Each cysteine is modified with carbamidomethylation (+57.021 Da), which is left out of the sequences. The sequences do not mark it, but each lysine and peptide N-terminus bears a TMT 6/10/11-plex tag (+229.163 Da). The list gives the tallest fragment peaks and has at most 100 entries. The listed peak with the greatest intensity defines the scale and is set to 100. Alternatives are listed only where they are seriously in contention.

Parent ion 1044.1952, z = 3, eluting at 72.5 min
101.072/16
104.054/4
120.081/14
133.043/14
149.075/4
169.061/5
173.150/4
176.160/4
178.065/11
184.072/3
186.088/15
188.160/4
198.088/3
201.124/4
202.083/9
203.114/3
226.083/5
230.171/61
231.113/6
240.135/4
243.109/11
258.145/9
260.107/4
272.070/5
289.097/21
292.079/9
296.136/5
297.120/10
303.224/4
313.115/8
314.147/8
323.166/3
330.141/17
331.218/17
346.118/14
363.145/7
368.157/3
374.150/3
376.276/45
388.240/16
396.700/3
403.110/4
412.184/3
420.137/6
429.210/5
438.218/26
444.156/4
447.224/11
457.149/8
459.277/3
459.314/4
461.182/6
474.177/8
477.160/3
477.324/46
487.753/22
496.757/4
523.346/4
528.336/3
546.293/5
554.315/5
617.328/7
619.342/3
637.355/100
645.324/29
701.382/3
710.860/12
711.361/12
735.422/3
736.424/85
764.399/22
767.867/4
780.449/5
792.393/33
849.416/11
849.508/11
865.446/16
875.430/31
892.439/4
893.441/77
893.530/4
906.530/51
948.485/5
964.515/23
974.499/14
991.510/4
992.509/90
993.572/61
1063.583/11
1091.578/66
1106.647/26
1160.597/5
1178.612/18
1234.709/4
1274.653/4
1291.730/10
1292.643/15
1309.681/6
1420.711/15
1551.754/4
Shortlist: {"TGPCFTVVSNQMCQGQLSGIVCTK": 0.99}
PTMs: only the fixed ones
Formula: C126[13C]8H222N34[15N]2O41S4
Precursor mass error: +4.9 ppm
Intensity explained: 78%
Bonds covered: 20 of 23
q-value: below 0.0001
From protein: Fibrillin-1 (Fbn1, Q61554)
Protein positions: 183-206
Organism: Mus musculus
Measured neutral mass: 3129.564 Da
Order not shown by the fragments: P3-C4, C13-Q14, L17-S18
Fragment ions:
imm(Q) 101.072
imm(M) 104.054
imm(F) 120.081
imm(C(cam)) 133.043
int(SN-H2O) 184.072
int(QG) 186.088
int(TV) 201.124
int(SN) 202.083
intact tag 230.171
int(LSG-H2O) 240.135
int(NQ) 243.109
int(LSG) 258.145
int(QM) 260.107
int(CQ) 289.097
int(MC) 292.079
a1 303.224
int(QGQ) 314.147
int(SNQ) 330.141
b1 331.218
int(CQG) 346.118
int(NQM) 374.150
y1 376.276
b2 388.240
int(QMC) 420.137
int(VSNQ) 429.210
y2-H2O 459.314
int(SNQM) 461.182
int(CQGQ) 474.177
int(MCQG) 477.160
y2 477.324
a4 617.328
y3-H2O 619.342
y3 637.355
b4 645.324
y4 736.424
a5 764.399
b5 792.393
y5 849.508
a6 865.446
b6-H2O 875.430
b6 893.441
y6 906.530
a7 964.515
b7-H2O 974.499
b7 992.509
a8 1063.583
b8 1091.578
y8 1106.647
b9-H2O 1160.597
b9 1178.612
y9 1234.709
b10-H2O 1274.653
y10 1291.730
b10 1292.643
b11 1420.711
b12 1551.754

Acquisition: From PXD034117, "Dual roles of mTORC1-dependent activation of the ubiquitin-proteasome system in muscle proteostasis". Sample organism: Mus musculus. Enzymatic digestion was performed using trypsin. Data were collected on Q Exactive HF.